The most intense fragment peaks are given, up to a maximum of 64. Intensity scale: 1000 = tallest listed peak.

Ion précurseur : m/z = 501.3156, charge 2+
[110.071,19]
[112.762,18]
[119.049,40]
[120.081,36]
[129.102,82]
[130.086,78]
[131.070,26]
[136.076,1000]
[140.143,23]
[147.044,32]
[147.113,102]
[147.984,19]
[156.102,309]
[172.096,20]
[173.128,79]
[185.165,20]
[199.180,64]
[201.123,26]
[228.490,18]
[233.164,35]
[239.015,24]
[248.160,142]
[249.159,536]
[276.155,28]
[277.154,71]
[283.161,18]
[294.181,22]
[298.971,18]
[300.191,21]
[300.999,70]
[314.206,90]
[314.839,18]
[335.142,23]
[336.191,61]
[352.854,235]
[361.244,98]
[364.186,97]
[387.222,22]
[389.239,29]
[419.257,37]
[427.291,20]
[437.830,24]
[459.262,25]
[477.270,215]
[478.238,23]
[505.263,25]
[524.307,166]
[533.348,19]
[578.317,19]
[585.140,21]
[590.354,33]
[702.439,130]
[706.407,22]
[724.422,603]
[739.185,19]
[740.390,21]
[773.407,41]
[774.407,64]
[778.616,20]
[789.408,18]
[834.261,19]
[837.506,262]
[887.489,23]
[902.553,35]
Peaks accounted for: b7-H2O at 837.506 | y6 at 702.439 | y1 at 147.113 | y1-H2O at 129.102 | y1-NH3 at 130.086 | b7-H2O^2 at 419.257 | y7 at 902.553 | y3 at 389.239 | y2 at 276.155 | b3 at 387.222 | b2 at 300.191 | b2-NH3 at 283.161
Best hit: VK(lac)SILIEK - 40%
Precursor neutral mass: 1000.617 Da

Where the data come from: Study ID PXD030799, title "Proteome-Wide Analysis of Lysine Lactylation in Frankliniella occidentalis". Sample origin: Frankliniella sp. BIOUG14947-G11. Conditions of this sample: material: whole insect; extract: anti-lactyllysine immunoaffinity enrichment. Proteins were proteolysed with trypsin. The fragmentation method was HCD, and the measurements were made on Q Exactive HF.